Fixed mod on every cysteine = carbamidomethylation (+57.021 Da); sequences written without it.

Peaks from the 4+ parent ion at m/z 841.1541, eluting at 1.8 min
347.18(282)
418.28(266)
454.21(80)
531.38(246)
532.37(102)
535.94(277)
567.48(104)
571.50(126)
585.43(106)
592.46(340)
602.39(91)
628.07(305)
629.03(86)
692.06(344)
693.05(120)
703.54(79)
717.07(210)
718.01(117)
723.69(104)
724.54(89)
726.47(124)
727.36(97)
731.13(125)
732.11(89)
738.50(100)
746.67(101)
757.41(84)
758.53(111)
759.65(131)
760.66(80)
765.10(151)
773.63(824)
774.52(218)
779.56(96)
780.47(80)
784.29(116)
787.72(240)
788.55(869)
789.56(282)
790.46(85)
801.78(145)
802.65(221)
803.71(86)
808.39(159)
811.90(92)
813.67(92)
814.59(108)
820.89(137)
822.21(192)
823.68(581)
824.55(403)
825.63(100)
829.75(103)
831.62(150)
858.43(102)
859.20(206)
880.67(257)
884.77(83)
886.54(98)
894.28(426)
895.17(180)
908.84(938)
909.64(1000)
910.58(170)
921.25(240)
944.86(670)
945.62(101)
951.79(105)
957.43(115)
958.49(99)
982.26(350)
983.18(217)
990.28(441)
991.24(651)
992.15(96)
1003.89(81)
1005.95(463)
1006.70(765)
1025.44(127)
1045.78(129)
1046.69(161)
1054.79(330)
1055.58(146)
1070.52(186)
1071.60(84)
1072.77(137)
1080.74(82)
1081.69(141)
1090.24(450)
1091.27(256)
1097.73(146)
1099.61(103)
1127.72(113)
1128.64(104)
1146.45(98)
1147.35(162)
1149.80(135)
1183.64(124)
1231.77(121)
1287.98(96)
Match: AEDRDAVEALLAQYGLADCVHYLGQ[+0.9840]ALAGDR, probability 0.50
Observed mass: 3360.587 Da
Assignments: y3 = 347.18; y4 = 418.28; y5 = 531.38; y5 isotope = 532.37; b10++ = 535.94; b11++ = 592.46; y6 = 602.39; b12++ = 628.07; b13++ = 692.06; y19+++ = 703.54; b7 = 757.41; b14++ = 773.63; y8 = 788.55; y8 isotope = 789.56; y15++ = 823.68; b16++ or a8 = 858.43; y16++ = 880.67; b8 = 886.54; b17++ = 894.28; y17++ = 908.84; b26+++ = 944.86; b18++ = 951.79; b9 = 957.43; y18++ = 990.28; b28+++ = 1005.95; y19++ or y29+++ = 1054.79; b10 = 1070.52; b10 isotope = 1071.60; y20++ = 1090.24; b21++ = 1149.80; b11 = 1183.64; b23++ = 1287.98

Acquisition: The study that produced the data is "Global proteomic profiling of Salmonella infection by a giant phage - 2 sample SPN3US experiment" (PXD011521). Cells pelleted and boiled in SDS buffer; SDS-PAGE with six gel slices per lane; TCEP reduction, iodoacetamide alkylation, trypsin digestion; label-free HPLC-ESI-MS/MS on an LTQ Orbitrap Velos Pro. Digestion enzyme: trypsin. The spectra were recorded on LTQ Orbitrap Velos. Fragment masses are of low resolution, good to about 0.5 m/z.